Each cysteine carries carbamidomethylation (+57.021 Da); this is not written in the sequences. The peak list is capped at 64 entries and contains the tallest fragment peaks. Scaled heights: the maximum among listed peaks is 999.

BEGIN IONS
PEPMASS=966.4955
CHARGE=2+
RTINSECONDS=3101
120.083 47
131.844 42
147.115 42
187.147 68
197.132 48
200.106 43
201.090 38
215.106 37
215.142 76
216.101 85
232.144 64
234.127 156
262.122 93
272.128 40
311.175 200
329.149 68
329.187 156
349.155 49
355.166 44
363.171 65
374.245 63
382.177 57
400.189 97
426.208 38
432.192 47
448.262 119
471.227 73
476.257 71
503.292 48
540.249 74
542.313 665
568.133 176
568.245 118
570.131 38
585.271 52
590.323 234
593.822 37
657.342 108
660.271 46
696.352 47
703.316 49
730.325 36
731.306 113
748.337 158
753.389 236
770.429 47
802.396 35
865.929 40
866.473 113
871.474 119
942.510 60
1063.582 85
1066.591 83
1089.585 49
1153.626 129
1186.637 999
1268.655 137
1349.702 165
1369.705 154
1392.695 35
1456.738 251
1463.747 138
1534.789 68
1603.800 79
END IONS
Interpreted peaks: y(1) +K = 147.115, y(3) +NL = 374.245, y(4) +E = 503.292, y(5) +S = 590.323, y(6) +Y = 753.389, y(7) +L = 866.473, y(9) +VT = 1066.591, y(10) +S = 1153.626, y(11) +D = 1268.655, y(12) +T = 1369.705, y(13) +S = 1456.738, y(14) +F = 1603.800, b(2) +IT = 215.142, b(3) +N = 329.187, b(4) +F = 476.257, b(2)-H2O = 197.132, b(3)-H2O = 311.175, a(2) = 187.147, a(4) = 448.262, int. NFS = 349.155, int. TNF = 363.171, imm(F) = 120.083
Ranking:
  ITNFSTDSVTLYSENLK - high, 99%
Chemical formula: C85H134N20O31; Monoisotopic mass: 1930.9524 Da; Cleavages seen: 13 of 16; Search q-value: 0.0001; Protein's organism: Brochothrix thermosphacta; Residues the ladder does not order: I1-T2, V9-T10, N15-L16
Likely also present: AGAEAANYPFATIDPNVGR, charge 2, m/z 967.49; its peaks: b(3) = 200.106, y(2) = 232.144, b(4) = 329.149, b(5) = 400.189, b(6) = 471.227, y(5) = 542.313, b(7) = 585.271, y(6) = 657.342, b(8) = 748.337, y(7) = 770.429, y(8) = 871.474, y(9) = 942.510, y(10) = 1089.585, y(11) = 1186.637, y(12) = 1349.702, y(13) = 1463.747, y(14) = 1534.789

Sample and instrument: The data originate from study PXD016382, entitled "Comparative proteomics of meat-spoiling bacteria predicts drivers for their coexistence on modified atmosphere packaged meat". Conditions of this sample: material: bacterial cells; medium: meat simulation medium; time: exponential growth phase. Protease used: trypsin. Mass spectrometer Q Exactive HF-X, fragmentation HCD.